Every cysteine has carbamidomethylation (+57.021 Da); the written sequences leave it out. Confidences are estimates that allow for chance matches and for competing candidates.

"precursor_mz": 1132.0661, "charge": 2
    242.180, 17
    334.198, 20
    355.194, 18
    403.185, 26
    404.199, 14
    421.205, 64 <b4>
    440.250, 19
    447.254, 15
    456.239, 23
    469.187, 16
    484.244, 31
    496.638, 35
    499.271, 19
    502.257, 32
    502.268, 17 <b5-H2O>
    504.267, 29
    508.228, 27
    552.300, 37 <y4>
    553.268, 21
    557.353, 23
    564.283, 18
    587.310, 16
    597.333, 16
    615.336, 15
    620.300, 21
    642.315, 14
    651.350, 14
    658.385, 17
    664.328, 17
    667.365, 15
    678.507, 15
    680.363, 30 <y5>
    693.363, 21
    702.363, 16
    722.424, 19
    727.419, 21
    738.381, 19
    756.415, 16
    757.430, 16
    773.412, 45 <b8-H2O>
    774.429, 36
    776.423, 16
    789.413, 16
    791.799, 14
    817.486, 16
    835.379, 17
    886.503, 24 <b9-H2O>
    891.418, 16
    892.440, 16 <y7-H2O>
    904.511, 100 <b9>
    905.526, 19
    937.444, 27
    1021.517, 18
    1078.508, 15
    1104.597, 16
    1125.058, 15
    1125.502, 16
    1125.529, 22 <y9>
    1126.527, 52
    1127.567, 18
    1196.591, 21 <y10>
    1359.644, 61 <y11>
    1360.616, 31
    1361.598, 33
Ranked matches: {"SVFSVLSAIYASQTEQEYLK": "70%"}
Precursor neutral mass: 2262.118 Da

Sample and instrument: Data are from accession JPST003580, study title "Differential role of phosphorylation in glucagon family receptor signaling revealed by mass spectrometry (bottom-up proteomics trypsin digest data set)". Species of origin: Homo sapiens. Sample details: strain: FreeStyle 293-F; material: cells; treatment: GIP (1-42); dose: 1 µM; time: 10 min. Proteolysis: trypsin.